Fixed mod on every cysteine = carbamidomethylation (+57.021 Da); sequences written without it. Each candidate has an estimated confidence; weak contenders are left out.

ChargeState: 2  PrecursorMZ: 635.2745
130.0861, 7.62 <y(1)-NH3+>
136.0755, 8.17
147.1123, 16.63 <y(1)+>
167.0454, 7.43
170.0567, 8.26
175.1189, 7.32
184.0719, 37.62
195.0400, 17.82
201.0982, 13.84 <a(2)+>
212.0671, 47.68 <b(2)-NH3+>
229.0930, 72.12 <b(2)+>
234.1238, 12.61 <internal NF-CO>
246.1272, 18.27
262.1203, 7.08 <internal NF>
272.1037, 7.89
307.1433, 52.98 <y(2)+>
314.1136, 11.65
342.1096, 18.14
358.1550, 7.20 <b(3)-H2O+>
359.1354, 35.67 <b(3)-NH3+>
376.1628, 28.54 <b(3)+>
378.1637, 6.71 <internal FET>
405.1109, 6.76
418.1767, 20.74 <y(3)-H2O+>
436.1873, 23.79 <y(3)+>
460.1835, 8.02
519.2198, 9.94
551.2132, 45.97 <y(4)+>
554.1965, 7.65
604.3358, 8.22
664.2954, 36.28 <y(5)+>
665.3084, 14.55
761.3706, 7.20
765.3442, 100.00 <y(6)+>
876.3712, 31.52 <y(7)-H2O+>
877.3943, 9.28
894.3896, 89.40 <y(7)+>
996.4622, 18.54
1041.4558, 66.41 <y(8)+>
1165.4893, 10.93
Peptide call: NNFETLDECK [0.99]
PTMs: only the fixed ones | Elemental formula: C52H80N14O21S | Bonds covered: 8 of 9 | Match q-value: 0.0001 | Protein match: Tissue factor pathway inhibitor (Tfpi, O54819) | Protein positions: 159-168 | Precursor neutral mass: 1268.534 Da

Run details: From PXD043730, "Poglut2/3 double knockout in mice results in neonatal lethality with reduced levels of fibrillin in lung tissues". The sample was taken from Mus musculus. The proteins were cleaved with trypsin. Instrument: Q Exactive, HCD.